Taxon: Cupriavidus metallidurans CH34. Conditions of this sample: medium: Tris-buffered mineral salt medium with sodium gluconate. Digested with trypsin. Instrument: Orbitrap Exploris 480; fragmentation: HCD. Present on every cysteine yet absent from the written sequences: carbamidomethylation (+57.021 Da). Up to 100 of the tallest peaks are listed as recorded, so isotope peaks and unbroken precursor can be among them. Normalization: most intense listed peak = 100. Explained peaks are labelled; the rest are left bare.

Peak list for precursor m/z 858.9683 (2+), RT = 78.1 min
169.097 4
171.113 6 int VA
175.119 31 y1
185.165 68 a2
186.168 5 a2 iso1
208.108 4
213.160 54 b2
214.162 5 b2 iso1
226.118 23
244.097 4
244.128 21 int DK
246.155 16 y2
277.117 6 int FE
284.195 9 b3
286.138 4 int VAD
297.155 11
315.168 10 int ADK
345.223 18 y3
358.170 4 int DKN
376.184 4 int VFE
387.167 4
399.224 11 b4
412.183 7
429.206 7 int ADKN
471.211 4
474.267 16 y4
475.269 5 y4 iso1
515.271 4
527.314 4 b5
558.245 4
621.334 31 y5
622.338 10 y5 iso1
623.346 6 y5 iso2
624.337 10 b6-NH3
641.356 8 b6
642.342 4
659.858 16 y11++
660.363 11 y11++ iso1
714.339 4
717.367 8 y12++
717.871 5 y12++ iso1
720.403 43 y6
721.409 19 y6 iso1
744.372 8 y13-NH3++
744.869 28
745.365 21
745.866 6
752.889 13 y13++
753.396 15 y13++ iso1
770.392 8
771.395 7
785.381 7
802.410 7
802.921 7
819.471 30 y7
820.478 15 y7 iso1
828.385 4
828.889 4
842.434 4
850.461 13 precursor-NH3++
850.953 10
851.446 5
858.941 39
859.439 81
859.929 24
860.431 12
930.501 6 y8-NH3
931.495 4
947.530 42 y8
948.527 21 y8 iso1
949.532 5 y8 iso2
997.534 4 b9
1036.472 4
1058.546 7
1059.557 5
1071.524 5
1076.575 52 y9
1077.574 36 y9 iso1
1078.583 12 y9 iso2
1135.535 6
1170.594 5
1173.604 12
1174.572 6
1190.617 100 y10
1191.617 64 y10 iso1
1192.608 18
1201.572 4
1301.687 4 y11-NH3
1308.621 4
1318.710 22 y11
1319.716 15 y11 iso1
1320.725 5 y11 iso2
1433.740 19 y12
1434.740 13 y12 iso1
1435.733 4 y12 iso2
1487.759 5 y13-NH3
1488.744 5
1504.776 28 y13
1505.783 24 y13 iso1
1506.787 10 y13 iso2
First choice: LVADKNEQVVFEVAR
Assignment confidence: 0.99
Modifications: none
Molecular formula: C76H125N21O24
Mass error: +0.8 ppm
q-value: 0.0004
Protein: Large ribosomal subunit protein uL23 (rplW, Q1LI39)
Organism: Cupriavidus metallidurans
Precursor neutral mass: 1715.922 Da
Cleavage: one end was not made by the enzyme
Residues whose order the peaks leave open: L1-V2